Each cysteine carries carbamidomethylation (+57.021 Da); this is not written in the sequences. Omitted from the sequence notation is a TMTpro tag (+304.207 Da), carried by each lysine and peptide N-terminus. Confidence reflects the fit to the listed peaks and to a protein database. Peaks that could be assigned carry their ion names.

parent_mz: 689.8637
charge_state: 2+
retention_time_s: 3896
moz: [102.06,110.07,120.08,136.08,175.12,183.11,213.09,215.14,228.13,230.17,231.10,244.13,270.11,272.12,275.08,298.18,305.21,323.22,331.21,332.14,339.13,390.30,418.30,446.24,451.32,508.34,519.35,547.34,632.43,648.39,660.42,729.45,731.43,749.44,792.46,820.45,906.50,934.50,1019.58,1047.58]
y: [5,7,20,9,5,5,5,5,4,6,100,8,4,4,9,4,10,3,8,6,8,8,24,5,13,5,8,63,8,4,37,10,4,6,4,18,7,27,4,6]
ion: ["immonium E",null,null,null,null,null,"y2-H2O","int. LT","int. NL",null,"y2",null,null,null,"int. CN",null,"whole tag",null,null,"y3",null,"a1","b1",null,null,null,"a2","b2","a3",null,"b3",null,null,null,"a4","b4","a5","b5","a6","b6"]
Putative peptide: LEICNLTPD (prob. 99%)
Error: -0.4 ppm
Cleavages seen: 7 of 8
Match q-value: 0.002
Order not shown by the fragments: P8-D9

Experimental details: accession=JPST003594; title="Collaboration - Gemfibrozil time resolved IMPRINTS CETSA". Organism: Homo sapiens. Sample details: strain: PC3; fraction: 7. Proteins were subjected to digestion with trypsin. MS2 spectra: HCD, acquired on Q Exactive.